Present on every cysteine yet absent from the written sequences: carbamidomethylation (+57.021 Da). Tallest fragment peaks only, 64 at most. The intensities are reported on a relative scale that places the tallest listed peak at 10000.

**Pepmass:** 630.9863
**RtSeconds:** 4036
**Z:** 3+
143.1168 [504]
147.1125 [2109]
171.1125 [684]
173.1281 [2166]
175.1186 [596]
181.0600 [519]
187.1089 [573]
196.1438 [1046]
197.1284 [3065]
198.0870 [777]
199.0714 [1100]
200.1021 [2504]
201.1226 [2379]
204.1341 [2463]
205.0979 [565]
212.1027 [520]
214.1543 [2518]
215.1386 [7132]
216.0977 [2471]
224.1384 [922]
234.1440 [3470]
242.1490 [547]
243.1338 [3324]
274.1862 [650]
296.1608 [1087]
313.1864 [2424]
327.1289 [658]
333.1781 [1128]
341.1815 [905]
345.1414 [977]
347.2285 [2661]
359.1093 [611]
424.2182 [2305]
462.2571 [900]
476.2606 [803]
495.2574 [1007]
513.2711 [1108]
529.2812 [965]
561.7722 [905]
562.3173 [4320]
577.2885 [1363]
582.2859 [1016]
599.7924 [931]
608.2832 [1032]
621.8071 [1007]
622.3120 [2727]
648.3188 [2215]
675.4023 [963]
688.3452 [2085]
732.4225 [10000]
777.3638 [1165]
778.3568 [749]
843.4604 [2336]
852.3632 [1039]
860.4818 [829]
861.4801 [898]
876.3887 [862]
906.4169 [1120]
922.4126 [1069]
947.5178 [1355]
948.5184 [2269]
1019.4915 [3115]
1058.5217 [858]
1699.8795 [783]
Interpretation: EIAQASSEQSQGISQISK [confident]
Mods: none
Formula: C77H131N23O32
Calculated mass: 1889.9330 Da
Precursor error: +2.1 ppm
From protein: Chemotaxis protein (B9G79_03120, A0A1Z3N586)
Organism: Bdellovibrio bacteriovorus
Measured neutral mass: 1889.937 Da
Ions assigned: 143.1168 is int(GI-CO), 147.1125 is y1, 171.1125 is int(GI), 173.1281 is int(IS-CO), 198.0870 is int(QS-H2O), 200.1021 is int(AQ), 201.1226 is int(IS), 214.1543 is int(QI-CO), 215.1386 is a2, 216.0977 is int(QS), 234.1440 is y2, 242.1490 is int(QI), 243.1338 is b2, 296.1608 is b3-H2O, 313.1864 is int(IAQ), 327.1289 is int(SEQ-H2O), 345.1414 is int(SEQ), 347.2285 is y3, 424.2182 is b4-H2O, 495.2574 is b5-H2O, 513.2711 is b5, 529.2812 is y10-H2O 2+, 562.3173 is y5, 582.2859 is b6-H2O, 675.4023 is y6, 732.4225 is y7, 843.4604 is y8-NH3, 860.4818 is y8, 861.4801 is y8 M+1, 947.5178 is y9

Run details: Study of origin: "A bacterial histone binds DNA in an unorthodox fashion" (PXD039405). Experimental condition: organism: Bdellovibrio bacteriovorus; material: cells; extract: whole cell extract; method: Q Exactive, HCD, 120 min gradient. Cleavage enzyme: trypsin. Fragmentation was done with HCD.